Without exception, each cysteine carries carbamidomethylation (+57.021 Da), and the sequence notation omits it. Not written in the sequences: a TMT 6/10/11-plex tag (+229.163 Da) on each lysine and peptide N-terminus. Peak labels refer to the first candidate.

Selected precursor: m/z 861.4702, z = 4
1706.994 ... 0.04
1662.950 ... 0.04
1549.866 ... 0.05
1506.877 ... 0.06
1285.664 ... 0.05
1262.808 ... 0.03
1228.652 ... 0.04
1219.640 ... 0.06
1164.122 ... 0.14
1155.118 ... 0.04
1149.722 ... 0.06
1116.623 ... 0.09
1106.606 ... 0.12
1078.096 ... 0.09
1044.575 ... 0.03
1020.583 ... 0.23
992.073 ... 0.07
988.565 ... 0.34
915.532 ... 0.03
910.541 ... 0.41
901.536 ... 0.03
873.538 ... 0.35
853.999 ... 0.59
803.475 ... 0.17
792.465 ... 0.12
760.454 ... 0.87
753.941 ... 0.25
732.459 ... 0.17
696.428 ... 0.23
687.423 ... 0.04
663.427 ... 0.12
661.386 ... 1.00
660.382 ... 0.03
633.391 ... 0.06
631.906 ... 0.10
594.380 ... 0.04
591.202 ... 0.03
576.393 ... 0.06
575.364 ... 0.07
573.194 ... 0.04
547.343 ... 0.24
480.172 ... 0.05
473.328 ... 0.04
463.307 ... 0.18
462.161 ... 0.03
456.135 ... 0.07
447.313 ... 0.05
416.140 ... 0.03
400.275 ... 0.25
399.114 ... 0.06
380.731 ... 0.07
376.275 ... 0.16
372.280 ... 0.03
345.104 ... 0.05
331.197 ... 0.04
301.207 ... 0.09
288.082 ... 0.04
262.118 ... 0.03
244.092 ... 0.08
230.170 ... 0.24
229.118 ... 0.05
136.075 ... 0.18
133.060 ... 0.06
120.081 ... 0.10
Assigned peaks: y1 +K = 376.275; y2 +S = 463.307; y3 +L = 576.393; y4 +S = 663.427; y5 +E = 792.465; y6 +K = 1149.722; y6++ = 575.364; y7 +L = 1262.808; y7++ = 631.906; y8++ +E = 696.428; y9 +D = 1506.877; y9++ = 753.941; y10++ +V = 803.475; y11 +T = 1706.994; y11++ = 853.999; y12++ +I = 910.541; y13++ +Y = 992.073; y14++ +G = 1020.583; y15++ +D = 1078.096; y16++ +G = 1106.606; y17++ +N[Deamidated] = 1164.122; y19++ +DQ = 1285.664; b1 +A = 301.207; b2 +V = 400.275; b3 +F = 547.343; b4 +N = 661.386; b5 +V = 760.454; b6 +L = 873.538; b7 +D = 988.565; b8 +Q = 1116.623; y8-H2O++ = 687.423; y12-H2O++ = 901.536; y17-H2O++ = 1155.118; y18-NH3++ = 1219.640; a2 = 372.280; a4 = 633.391; a5 = 732.459; LD internal = 229.118; DQ internal = 244.092; FN internal = 262.118; N[Deamidated]GD internal = 288.082; N[Deamidated]GDG internal = 345.104; DQN[Deamidated]G internal = 416.140; F immonium = 120.081; Y immonium = 136.075; intact tag = 230.170
Candidate sequences:
- AVFNVLDQN[Deamidated]GDGYITVDELKESLSK, 98%
Theoretical neutral mass: 3441.8488 Da; Precursor error: +0.8 ppm; Bonds covered: 24 of 24; Species: Mus musculus

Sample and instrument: The sample analysed here came from Mus musculus. Peptides were produced with trypsin as the protease. MS instrument: Orbitrap Exploris 240 | fragmentation: HCD.